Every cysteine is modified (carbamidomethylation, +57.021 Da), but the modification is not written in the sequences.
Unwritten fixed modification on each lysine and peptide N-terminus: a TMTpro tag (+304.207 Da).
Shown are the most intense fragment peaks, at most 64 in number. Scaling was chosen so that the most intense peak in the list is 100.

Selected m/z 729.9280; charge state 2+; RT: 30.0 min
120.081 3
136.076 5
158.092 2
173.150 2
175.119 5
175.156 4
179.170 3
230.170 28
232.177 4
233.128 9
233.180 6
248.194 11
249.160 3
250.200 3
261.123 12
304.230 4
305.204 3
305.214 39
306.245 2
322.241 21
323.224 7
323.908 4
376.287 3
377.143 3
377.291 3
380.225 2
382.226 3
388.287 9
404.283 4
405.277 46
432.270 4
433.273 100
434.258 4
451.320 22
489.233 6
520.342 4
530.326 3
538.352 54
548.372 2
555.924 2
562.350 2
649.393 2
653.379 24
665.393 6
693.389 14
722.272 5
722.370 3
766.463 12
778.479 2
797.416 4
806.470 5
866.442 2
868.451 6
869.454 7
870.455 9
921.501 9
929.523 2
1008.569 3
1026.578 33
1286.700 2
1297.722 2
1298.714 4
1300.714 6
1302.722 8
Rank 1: QPYIDSK, 0.99
Theoretical neutral mass: 1457.8375 Da
Mass error: +2.7 ppm
Explained intensity: 65%
Bonds covered: 6 of 6
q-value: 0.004
Source protein: Inactive dipeptidyl peptidase 10 (Dpp10, Q6Q629)
Organism: Rattus norvegicus
Measured neutral mass: 1457.841 Da
Annotated peaks:
120.081 3 unknown
136.076 5 Y immonium
158.092 2 unknown
173.150 2 unknown
175.119 5 unknown
175.156 4 unknown
179.170 3 unknown
230.170 28 unknown
232.177 4 unknown
233.128 9 internal PY-CO
233.180 6 unknown
248.194 11 unknown
249.160 3 unknown
250.200 3 unknown
261.123 12 internal PY
304.230 4 unknown
305.204 3 unknown
305.214 39 intact tag
306.245 2 unknown
322.241 21 unknown
323.224 7 unknown
323.908 4 unknown
376.287 3 unknown
377.143 3 unknown
377.291 3 unknown
380.225 2 unknown
382.226 3 unknown
388.287 9 unknown
404.283 4 unknown
405.277 46 a1
432.270 4 unknown
433.273 100 b1
434.258 4 unknown
451.320 22 y1
489.233 6 internal PYID
520.342 4 y2-H2O
530.326 3 b2
538.352 54 y2
548.372 2 unknown
555.924 2 unknown
562.350 2 unknown
649.393 2 unknown
653.379 24 y3
665.393 6 a3
693.389 14 b3
722.272 5 unknown
722.370 3 unknown
766.463 12 y4
778.479 2 a4
797.416 4 unknown
806.470 5 b4
866.442 2 unknown
868.451 6 unknown
869.454 7 unknown
870.455 9 unknown
921.501 9 b5
929.523 2 y5
1008.569 3 y6-H2O
1026.578 33 y6
1286.700 2 unknown
1297.722 2 unknown
1298.714 4 unknown
1300.714 6 unknown
1302.722 8 unknown

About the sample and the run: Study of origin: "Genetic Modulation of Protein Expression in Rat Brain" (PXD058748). Sample species: Rattus norvegicus. Experimental condition: material: whole brain. Digestion enzyme: trypsin. The mass spectrometer used was Orbitrap Fusion, with HCD as the fragmentation method.